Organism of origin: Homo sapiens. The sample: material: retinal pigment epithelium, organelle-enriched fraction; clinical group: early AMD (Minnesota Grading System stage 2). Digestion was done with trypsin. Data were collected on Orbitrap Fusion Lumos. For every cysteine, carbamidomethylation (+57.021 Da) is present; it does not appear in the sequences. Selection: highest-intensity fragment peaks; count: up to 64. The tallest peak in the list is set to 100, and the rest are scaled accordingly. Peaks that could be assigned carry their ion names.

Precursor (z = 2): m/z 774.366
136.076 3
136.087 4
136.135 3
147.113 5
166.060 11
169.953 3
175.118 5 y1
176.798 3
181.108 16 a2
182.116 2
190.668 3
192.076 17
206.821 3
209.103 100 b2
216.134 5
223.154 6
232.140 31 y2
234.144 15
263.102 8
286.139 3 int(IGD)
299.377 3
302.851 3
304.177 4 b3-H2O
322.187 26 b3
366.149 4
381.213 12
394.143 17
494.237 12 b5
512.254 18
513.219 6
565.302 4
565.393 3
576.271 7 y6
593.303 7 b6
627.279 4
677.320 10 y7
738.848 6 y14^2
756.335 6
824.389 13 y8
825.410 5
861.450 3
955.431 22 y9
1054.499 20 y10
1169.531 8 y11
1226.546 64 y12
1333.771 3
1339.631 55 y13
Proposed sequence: AHIGDVMFTGTADGR 0.99
PTMs: none; Formula: C65H102N20O22S; Share of listed intensity explained: 69%; Cleavages seen: 11 of 14; Protein match: Adipocyte plasma membrane-associated protein (APMAP, Q9HDC9); Residues: 106-120; Organism: Homo sapiens; Neutral mass: 1546.717 Da; Specificity: one end was not made by the enzyme